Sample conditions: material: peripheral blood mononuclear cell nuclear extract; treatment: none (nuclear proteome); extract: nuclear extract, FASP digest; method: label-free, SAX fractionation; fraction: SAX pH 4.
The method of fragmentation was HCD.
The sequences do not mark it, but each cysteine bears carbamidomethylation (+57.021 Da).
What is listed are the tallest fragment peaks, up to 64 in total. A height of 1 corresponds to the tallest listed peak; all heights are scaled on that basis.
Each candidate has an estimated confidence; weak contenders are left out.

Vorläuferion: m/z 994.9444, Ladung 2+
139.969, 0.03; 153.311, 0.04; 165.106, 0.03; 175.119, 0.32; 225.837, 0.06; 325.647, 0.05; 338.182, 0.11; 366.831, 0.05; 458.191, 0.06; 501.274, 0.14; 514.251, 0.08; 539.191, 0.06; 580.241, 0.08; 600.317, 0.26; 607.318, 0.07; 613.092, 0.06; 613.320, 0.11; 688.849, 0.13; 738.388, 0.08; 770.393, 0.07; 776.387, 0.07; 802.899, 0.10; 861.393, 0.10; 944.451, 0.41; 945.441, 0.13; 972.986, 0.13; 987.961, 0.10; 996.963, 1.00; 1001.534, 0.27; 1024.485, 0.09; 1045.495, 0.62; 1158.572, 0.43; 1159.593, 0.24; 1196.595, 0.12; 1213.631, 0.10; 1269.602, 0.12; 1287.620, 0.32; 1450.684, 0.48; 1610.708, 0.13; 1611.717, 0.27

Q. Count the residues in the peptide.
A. It has 15 residues.

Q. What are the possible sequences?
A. YSQCYELTTNEYVYR 99%

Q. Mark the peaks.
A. 175.119 y1, 338.182 y2, 539.191 b4, 600.317 y4, 944.451 y7, 1045.495 y8, 1158.572 y9, 1269.602 y10-H2O, 1287.620 y10, 1450.684 y11, 1610.708 y12

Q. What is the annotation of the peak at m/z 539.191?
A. You are looking at b4 at m/z 539.191, which corresponds to the first 4 residues (YSQC), charge 1+.

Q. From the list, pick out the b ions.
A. b4.

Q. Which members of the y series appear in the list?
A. y1, y2, y4, y7, y8, y9, y10, y11 and y12.

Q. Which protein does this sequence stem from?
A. Glucosidase 2 subunit beta (PRKCSH, P14314), residues 412 to 426.